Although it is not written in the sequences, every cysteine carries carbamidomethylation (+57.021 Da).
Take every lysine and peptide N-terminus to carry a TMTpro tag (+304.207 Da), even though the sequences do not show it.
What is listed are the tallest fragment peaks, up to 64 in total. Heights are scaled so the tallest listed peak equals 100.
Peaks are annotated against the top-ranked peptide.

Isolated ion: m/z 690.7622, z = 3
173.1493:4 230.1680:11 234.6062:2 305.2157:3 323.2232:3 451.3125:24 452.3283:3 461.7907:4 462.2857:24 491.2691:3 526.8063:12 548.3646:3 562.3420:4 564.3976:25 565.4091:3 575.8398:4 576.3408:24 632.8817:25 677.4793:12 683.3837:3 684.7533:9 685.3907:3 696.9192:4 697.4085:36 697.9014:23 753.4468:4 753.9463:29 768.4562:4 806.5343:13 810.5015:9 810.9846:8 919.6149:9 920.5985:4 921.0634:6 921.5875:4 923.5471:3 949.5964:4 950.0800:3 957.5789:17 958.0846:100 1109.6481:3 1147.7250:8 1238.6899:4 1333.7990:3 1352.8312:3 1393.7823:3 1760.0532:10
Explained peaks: 451.3125 is y1 | 564.3976 is y2 | 677.4793 is y3 | 806.5343 is y4 | 919.6149 is y5 | 1147.7250 is y7 | 1333.7990 is y9 | 462.2857 is b3++ | 526.8063 is b4++ | 576.3408 is b5++ | 632.8817 is b6++ | 1393.7823 is b7 | 697.4085 is b7++ | 753.9463 is b8++ | 810.5015 is b9++ | 684.7533 is prec-H2O+++
Leading candidate: KADEVLEILK (high, 99%)
Mass error: -13.0 ppm
Share of listed intensity explained: 51%
Backbone bonds with an ion: 8 of 9
Order not fixed by the main ion series: A2-D3

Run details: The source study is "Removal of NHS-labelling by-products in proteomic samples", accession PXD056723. The study covers Homo sapiens and Bos taurus. Conditions of this sample: strain: Expi293; material: cell line tryptic peptides; treatment: Tris quench. Digest: trypsin. The fragmentation method was HCD, and the measurements were made on Orbitrap Ascend.